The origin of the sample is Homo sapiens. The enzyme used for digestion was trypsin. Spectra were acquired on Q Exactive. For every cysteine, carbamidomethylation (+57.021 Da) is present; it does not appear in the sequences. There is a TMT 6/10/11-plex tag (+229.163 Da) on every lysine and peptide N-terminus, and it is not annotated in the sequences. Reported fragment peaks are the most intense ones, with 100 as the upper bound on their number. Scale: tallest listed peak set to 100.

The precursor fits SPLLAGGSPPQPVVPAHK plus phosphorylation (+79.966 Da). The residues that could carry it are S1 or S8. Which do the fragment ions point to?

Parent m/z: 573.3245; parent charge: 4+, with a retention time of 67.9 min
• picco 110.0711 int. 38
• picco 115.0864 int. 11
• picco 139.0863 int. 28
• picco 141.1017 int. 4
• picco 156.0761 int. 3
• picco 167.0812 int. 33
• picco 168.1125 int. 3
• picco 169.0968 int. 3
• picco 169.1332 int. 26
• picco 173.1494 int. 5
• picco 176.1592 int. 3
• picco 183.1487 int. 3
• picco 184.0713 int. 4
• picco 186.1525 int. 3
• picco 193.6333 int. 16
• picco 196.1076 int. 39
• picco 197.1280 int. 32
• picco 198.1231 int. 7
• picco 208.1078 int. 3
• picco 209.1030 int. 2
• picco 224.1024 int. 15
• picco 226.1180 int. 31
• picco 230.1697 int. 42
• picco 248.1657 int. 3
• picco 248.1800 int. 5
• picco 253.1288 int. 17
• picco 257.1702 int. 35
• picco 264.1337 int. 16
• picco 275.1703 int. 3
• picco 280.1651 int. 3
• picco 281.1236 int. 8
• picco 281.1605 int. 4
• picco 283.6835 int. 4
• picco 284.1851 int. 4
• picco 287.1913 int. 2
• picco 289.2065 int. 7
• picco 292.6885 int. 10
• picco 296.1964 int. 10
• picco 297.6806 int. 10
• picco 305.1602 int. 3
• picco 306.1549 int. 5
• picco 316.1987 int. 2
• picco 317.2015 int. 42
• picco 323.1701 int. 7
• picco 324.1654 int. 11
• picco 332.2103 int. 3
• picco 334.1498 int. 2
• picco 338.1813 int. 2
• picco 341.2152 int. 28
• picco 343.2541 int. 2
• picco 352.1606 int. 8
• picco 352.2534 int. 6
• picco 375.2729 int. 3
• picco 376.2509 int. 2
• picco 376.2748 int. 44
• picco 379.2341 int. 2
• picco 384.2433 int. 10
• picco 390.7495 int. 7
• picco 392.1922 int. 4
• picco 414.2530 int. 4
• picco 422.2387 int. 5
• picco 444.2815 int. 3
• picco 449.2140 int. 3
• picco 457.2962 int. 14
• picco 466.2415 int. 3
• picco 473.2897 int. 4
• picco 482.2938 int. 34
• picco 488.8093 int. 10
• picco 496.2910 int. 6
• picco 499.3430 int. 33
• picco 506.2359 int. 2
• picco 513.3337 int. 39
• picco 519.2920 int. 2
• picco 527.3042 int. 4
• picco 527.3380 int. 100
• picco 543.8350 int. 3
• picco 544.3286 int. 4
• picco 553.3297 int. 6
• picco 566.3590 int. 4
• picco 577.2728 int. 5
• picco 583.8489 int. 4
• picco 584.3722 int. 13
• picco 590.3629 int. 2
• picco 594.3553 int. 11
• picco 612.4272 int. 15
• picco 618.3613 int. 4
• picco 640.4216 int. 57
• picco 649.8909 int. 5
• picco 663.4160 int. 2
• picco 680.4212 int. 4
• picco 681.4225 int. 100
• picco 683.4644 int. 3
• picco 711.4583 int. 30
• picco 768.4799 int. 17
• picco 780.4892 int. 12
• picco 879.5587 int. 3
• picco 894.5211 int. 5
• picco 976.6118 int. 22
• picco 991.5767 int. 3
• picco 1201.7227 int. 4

The modification resides on S8; written in full, SPLLAGGS[Phospho]PPQPVVPAHK. A fit to b1 at 317.2015, b3 at 527.3380 and b4 at 640.4216 is obtained with S8 and not with S1.

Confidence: 0.99
Assigned peaks: 681.4225 [y4], 527.3380 [b3], 640.4216 [b4], 376.2748 [y1], 317.2015 [b1], 230.1697 [whole tag], 513.3337 [y2], 110.0711 [immonium H], 257.1702 [y2 2+], 499.3430 [a3], 197.1280 [int(PV)], 226.1180 [int(PQ)], 711.4583 [b5], 341.2152 [y4 2+], 169.1332 [int(PV-CO)], 976.6118 [y7], 768.4799 [b6], 612.4272 [a4], 584.3722 [y3], 780.4892 [y5], 488.8093 [y7 2+], 292.6885 [y3 2+], 296.1964 [int(PVV)], 289.2065 [a1], 390.7495 [y5 2+], 198.1231 [int(PQ-CO)], 323.1701 [int(PPQ)], 894.5211 [b8-H3PO4], 649.8909 [y10 2+], 306.1549 [int(PAH)], 422.2387 [int(PQPV)], 414.2530 [b2], 566.3590 [y3-H2O], 544.3286 [y8-NH3 2+], 141.1017 [int(PA-CO)], 618.3613 [int(PPQPVV)], 1201.7227 [y9], 683.4644 [a5], 169.0968 [int(PA)], 991.5767 [b9-H3PO4], 879.5587 [y6], 209.1030 [int(AH)], 663.4160 [y4-H2O], 519.2920 [int(PPQPV)]